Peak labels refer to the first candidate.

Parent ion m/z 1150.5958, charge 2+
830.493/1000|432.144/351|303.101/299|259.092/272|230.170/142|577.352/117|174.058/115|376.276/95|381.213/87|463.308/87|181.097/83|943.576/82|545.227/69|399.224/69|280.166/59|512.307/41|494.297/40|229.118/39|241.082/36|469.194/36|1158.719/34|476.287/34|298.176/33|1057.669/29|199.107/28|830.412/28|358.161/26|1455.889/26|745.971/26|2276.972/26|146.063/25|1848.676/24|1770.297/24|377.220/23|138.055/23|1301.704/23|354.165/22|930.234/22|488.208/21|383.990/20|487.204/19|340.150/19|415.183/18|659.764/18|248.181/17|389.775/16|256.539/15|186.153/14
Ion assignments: {"y(1)": 376.28, "y(2)": 463.31, "y(3)": 577.35, "y(6)": 830.49, "y(7)": 943.58, "b(1)": 174.06, "b(2)": 303.10, "b(3)": 432.14, "b(4)": 545.23, "a(1)": 146.06, "internal-PT-18": 181.10, "internal-PT": 199.11, "internal-LD": 229.12, "internal-EE-18": 241.08, "internal-EE": 259.09, "internal-PTV-18": 280.17, "internal-PTV": 298.18, "internal-ELD-18": 340.15, "internal-ELD": 358.16, "internal-PTVT": 399.22, "internal-ELDG": 415.18, "internal-EELD": 487.20, "internal-PTVTL": 512.31, "tag ion": 230.17}
Peptide matches:
1) [Acetyl]-MEELDGEPTVTLIPGVNSK[TMT6plex] (99%)
Mods: acetylation on the N-terminus and a TMT 6/10/11-plex tag on K19; Elemental formula: C97[13C]4H167N22[15N]O35S; Theoretical neutral mass: 2299.1820 Da; Mass error: -2.2 ppm; Explained intensity: 83%; Source protein: Nuclear pore complex protein Nup85 (NUP85, Q9BW27); Species: Homo sapiens

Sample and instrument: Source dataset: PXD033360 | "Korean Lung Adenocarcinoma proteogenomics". The sample derives from Homo sapiens. Sample conditions: material: lung tissue; clinical group: never-smoker lung adenocarcinoma without EGFR or ALK alteration; extract: tryptic peptides, high-pH reversed-phase fraction, global proteome; fraction: 23. Proteins were cut into peptides with trypsin. Fragmentation by HCD; spectra measured on Q Exactive.